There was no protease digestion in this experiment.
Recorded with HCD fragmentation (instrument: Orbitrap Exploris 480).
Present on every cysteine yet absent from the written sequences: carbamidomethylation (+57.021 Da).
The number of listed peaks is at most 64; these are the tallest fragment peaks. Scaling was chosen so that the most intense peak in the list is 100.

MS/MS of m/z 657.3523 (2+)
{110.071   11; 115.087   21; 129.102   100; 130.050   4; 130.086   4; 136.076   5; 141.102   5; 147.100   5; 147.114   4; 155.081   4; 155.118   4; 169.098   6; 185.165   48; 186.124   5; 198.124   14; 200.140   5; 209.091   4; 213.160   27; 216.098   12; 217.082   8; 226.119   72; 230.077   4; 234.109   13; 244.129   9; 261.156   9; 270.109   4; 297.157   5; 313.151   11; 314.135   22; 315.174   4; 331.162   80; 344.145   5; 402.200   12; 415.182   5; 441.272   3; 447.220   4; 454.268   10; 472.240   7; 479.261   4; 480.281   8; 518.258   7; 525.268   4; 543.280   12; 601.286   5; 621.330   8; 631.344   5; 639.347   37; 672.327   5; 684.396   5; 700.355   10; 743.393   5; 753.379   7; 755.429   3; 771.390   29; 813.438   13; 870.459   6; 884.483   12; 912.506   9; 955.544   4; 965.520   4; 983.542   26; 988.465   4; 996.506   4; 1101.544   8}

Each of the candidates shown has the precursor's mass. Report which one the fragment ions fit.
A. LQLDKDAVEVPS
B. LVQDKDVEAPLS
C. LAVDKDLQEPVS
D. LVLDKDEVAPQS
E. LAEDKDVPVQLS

D fits best. For the b and y ions, the match counts are 0 for A, 2 for B, 1 for C, 11 for D and 2 for E.

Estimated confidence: high
Marked peaks: a2 185.17 | b2 213.16 | y2-H2O 216.10 | y2-NH3 217.08 | y2 234.11 | int(APQ) 297.16 | y3-H2O 313.15 | y3-NH3 314.14 | y3 331.16 | int(DEV) 344.15 | y4 402.20 | int(DEVA) 415.18 | b4 441.27 | int(LDKD) 472.24 | b6 684.40 | b7 813.44 | b8 912.51 | a9 955.54 | b9 983.54 | y9 988.47 | y10 1101.54